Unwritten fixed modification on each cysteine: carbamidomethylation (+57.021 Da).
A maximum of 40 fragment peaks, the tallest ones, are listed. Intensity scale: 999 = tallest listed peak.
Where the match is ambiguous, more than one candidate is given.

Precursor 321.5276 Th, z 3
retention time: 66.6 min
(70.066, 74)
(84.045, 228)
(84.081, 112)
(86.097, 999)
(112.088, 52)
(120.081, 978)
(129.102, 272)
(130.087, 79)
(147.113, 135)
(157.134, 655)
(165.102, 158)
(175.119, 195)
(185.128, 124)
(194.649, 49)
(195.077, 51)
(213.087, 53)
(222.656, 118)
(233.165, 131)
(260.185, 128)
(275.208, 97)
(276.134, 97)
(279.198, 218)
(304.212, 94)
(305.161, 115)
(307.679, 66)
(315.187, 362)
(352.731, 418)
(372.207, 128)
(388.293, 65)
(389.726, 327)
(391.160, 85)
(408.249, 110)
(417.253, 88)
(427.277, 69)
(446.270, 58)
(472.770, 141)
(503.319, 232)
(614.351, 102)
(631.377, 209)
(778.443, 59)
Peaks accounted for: 147.11 = y1; 275.21 = y2; 388.29 = y3; 194.65 = y3++; 503.32 = y4; 631.38 = y5; 778.44 = y6; 389.73 = y6++; 446.27 = y7++; 185.13 = b2; 129.10 = y1-H2O; 130.09 = y1-NH3; 614.35 = y5-NH3; 307.68 = y5-NH3++; 157.13 = a2; 276.13 = internal-FQ; 391.16 = internal-FQD; 84.05 = Q-NH3 immonium; 84.08 = K-NH3 immonium; 86.10 = L/I immonium; 120.08 = F immonium
Putative IDs:
* ALFQDIKK (secure)
Formula: C45H75N11O12
Calculated monoisotopic mass: 961.5597 Da
Bond coverage: 7 of 7
Protein: Ferritin light chain (FTL, P02792)
Species: Homo sapiens
Order not shown by the fragments: none

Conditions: The sample originates from Homo sapiens. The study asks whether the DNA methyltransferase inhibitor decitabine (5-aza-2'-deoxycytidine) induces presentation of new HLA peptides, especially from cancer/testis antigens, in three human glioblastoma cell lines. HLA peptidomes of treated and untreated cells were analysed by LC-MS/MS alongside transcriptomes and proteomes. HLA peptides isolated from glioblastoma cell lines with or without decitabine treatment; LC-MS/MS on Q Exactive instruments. The sample: material: glioblastoma cell line cells. Ion dissociation was performed by HCD.